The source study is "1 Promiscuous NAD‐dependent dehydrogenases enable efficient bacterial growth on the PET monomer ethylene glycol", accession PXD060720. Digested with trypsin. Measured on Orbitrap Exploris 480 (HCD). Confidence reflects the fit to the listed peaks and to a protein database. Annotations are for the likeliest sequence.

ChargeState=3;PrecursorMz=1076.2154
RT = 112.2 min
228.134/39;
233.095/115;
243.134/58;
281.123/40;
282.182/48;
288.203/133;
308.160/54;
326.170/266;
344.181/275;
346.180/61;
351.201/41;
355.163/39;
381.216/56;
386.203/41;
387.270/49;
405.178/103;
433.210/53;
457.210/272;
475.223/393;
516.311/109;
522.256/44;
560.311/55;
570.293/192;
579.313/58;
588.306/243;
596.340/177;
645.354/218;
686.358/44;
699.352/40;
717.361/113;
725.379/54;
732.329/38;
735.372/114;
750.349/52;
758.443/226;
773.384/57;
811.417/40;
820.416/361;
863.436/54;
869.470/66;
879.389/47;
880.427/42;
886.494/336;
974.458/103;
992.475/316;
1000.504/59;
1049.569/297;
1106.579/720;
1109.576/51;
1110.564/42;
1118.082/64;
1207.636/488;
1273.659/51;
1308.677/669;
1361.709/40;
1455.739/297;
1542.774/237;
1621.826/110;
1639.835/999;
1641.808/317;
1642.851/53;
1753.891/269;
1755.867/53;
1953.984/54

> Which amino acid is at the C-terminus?
R = arginine.

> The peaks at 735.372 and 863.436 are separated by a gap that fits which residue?
Gap: 128.064 | Match: glutamine (Q) | Residue mass: 128.059

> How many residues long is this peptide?
It contains 28 residues.

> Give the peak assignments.
228.134 is int LN; 233.095 is int TM; 243.134 is b_2; 282.182 is int PIA; 288.203 is y_2; 326.170 is b_3-H2O; 344.181 is b_3; 346.180 is int ITM; 355.163 is int QEP; 386.203 is int ASLN; 387.270 is y_3; 405.178 is int FQE; 433.210 is int PSFT; 457.210 is b_4-H2O; 475.223 is b_4; 516.311 is y_4; 560.311 is a_5; 570.293 is b_5-H2O; 588.306 is b_5; 596.340 is int PIASLN; 645.354 is y_5; 717.361 is b_6-H2O; 735.372 is b_6; 758.443 is y_6; 811.417 is y_14-H2O++; 820.416 is y_14++; 863.436 is b_7; 869.470 is y_7-NH3; 886.494 is y_7; 974.458 is b_8-H2O; 992.475 is b_8; 1049.569 is y_8; 1106.579 is y_9; 1109.576 is y_20-NH3++; 1118.082 is y_20++; 1207.636 is y_10; 1273.659 is b_11; 1308.677 is y_11; 1455.739 is y_12; 1542.774 is y_13; 1621.826 is y_14-H2O; 1639.835 is y_14; 1753.891 is y_15; 1953.984 is y_17

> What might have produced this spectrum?
EITMIFQEPIASLNPSFTTGYQIEEVLR
Assignment confidence: very high, 99%
Runners-up: -

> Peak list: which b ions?
b2, b3, b4, b5, b6, b7, b8 and b11.